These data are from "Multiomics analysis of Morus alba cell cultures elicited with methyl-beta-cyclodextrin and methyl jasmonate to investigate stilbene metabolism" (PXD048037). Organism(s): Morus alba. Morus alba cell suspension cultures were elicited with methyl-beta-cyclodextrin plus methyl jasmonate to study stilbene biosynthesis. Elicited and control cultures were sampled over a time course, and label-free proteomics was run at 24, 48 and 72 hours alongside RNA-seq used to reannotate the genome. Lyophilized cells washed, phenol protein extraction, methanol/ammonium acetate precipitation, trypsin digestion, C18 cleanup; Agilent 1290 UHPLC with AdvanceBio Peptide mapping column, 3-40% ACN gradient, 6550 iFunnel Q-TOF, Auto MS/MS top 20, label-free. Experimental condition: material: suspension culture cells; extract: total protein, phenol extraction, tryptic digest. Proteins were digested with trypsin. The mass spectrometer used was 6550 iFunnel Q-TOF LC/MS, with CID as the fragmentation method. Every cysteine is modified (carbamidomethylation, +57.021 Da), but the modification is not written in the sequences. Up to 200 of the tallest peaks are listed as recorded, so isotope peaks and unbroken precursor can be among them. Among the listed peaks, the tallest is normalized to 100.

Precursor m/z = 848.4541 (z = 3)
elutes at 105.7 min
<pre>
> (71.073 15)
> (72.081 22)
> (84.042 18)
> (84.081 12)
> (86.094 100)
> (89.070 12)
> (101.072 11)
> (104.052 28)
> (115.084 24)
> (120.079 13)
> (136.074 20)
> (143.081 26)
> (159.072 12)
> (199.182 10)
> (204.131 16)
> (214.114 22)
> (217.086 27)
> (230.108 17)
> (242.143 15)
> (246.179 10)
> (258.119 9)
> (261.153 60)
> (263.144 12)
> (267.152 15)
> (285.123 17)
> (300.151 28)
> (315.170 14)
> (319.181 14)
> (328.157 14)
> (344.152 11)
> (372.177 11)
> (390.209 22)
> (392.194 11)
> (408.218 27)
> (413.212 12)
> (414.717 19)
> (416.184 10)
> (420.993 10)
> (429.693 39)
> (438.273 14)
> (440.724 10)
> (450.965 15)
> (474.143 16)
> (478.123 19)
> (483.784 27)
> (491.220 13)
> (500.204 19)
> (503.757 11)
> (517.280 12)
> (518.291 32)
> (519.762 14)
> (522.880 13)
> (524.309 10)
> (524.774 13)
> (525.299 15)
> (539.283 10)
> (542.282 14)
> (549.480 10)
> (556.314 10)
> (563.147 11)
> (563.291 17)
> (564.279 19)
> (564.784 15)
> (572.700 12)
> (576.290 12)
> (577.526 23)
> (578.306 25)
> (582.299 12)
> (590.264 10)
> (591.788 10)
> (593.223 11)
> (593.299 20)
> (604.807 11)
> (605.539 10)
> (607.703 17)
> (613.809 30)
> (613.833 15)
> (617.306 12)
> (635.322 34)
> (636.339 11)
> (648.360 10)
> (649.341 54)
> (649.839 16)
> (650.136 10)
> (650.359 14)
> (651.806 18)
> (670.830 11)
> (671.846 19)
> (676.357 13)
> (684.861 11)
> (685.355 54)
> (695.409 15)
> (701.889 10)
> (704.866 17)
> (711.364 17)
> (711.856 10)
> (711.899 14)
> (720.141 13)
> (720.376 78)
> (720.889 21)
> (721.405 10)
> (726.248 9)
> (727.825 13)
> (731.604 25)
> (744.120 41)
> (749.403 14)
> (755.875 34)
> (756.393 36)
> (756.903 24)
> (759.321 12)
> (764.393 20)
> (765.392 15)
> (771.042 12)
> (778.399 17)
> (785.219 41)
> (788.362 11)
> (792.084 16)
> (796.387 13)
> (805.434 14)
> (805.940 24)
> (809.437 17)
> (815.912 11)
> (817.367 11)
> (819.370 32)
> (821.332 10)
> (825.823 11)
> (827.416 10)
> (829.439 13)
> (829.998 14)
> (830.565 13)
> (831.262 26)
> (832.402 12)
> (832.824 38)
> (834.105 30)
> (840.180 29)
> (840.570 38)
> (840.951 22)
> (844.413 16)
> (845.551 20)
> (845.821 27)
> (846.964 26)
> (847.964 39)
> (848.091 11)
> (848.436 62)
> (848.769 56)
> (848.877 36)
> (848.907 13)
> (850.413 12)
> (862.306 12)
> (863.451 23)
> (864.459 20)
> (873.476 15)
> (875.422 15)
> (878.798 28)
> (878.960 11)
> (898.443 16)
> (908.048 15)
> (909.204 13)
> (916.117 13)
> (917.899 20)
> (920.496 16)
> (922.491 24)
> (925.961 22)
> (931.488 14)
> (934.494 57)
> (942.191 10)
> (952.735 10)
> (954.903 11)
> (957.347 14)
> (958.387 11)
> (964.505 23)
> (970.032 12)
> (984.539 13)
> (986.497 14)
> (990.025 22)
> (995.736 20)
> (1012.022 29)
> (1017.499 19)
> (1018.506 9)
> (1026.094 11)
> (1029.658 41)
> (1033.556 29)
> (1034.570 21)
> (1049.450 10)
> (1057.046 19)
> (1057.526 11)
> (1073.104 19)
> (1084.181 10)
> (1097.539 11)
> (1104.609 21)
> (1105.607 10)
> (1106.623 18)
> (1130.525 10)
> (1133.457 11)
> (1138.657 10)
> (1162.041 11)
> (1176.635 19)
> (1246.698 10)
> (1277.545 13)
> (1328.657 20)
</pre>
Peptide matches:
1) GLPLGSGLGSSAASAAAAAVAVNEIFGGK	probable
Elemental formula: C111H183N31O37
Precursor error: +0.5 ppm
Explained intensity: 15%
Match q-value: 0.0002
From protein: Homoserine kinase (L484_013723, W9QLK0)
Fragment assignments:
| m/z | ion |
|---|---|
| 72.08 | V immonium |
| 84.08 | K-NH3 immonium |
| 86.09 | L/I immonium |
| 120.08 | F immonium |
| 204.13 | y(2) |
| 261.15 | y(3) |
| 390.21 | y(4)-H2O |
| 408.22 | y(4) |
| 438.27 | b(5) |
| 517.28 | y(10)++ |
| 525.30 | b(6) |
| 650.36 | y(6) |
| 695.41 | b(8) |
| 764.39 | y(7) |
| 765.39 | y(7) isotope |
| 809.44 | y(18)++ |
| 829.44 | y(28)+++ |
| 863.45 | y(8) |
| 864.46 | y(8) isotope |
| 934.49 | y(9) |
| 1033.56 | y(10) |
| 1104.61 | y(11) |
| 1105.61 | y(11) isotope |